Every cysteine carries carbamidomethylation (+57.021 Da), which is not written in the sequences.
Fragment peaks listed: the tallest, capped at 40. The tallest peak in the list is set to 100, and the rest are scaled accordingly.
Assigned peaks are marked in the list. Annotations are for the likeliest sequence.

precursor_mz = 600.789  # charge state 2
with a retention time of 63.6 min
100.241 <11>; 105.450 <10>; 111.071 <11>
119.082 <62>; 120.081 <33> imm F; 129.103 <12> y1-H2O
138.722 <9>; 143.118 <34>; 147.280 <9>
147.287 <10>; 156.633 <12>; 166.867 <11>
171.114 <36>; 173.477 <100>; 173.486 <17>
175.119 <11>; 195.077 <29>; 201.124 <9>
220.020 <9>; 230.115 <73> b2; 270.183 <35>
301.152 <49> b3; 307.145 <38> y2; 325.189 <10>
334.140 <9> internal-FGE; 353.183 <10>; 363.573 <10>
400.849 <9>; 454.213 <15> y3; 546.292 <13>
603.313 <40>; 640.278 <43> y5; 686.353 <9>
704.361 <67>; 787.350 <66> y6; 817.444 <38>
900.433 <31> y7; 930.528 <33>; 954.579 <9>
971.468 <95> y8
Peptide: TQALFGEFCK (0.99)
PTMs: only the fixed ones
Chemical formula: C54H81N13O16S
Calculated monoisotopic mass: 1199.5645 Da
Backbone bonds with an ion: 6 of 9
Source protein: UDP-N-acetylmuramate--L-alanine ligase (murC, P61678)

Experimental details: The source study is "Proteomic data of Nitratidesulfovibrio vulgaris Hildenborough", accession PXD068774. Sample from Nitratidesulfovibrio vulgaris str. Hildenborough. Sample conditions: strain: Hildenborough DSM 644; material: whole cell pellet; treatment: no sulfamethoxazole; dose: 0 µM; medium: hydrogen, acetate, sulfate; time: day 31, late stationary phase; extract: tryptic digest of crude extract. Proteins were proteolysed with trypsin. MS/MS on Orbitrap Fusion, fragmentation by HCD.